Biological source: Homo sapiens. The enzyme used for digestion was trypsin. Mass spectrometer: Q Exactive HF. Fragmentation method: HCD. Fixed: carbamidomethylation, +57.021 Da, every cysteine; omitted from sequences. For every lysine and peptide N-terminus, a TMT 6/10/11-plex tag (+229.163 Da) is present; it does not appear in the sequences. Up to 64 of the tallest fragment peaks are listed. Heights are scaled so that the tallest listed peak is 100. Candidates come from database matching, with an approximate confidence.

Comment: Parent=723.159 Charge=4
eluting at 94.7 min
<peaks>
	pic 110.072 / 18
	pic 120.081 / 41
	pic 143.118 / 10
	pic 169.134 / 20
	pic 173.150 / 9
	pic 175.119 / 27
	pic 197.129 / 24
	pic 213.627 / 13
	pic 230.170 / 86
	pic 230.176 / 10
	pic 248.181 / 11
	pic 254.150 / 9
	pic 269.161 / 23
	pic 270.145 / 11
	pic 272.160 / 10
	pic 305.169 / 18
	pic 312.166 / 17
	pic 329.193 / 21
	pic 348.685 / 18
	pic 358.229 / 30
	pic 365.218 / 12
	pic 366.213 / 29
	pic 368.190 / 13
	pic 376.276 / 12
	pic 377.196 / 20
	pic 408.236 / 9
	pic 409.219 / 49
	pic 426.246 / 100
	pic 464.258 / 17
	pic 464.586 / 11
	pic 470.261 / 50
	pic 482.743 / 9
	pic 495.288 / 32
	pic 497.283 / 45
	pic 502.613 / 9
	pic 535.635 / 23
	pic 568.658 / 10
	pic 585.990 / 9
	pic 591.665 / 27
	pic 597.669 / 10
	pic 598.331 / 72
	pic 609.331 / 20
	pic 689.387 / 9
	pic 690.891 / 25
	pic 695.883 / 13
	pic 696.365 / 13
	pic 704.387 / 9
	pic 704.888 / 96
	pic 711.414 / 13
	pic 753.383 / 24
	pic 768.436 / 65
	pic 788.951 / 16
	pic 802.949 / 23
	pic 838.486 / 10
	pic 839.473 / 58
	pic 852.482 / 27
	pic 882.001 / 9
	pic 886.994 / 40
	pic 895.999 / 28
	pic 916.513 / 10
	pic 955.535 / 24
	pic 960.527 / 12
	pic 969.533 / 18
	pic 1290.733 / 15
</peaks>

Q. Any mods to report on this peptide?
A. Modifications to report: none.

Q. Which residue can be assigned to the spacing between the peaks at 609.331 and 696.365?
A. A residue mass of 87.032, that of serine (S), matches the observed gap of 87.034.

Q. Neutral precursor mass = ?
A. 2888.607 Da; that is (m/z − 1.00728) times 4.

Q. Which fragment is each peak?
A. 426.246 y4, 704.888 b9²⁺, 230.170 intact tag, 598.331 y6, 768.436 y8, 839.473 y9, 470.261 b9³⁺, 409.219 y4-NH3, 497.283 y5, 120.081 imm(F), 886.994 b13-H2O²⁺, 495.288 b2, 358.229 b1, 895.999 b13²⁺, 852.482 b12²⁺, 175.119 y1, 753.383 b5, 197.129 int PV, 802.949 b11²⁺, 535.635 b11³⁺, 329.193 y3, 169.134 int PV-CO, 609.331 b3, 377.196 b5²⁺, 305.169 b3²⁺, 110.072 imm(H), 969.533 b14²⁺, 348.685 b4²⁺, 312.166 y3-NH3, 368.190 b5-H2O²⁺, 213.627 y4²⁺, 695.883 b9-H2O²⁺, 696.365 b4, 711.414 y7, 960.527 b14-H2O²⁺, 270.145 int TAP, 568.658 b12³⁺, 272.160 int GLT, 597.669 b13³⁺, 482.743 b7²⁺, 502.613 b10³⁺, 254.150 int GLT-H2O, 408.236 y4-H2O

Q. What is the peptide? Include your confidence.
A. QHNSGPNSKPVVSFIAGLTAPPGR
How sure: 0.99
Could also be: nothing close

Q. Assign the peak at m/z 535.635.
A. m/z 535.635: b11³⁺, the first 11 residues (QHNSGPNSKPV), charge 3+.

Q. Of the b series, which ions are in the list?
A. b1, b2, b3, b4, b5, b7, b9, b10, b11, b12, b13 and b14.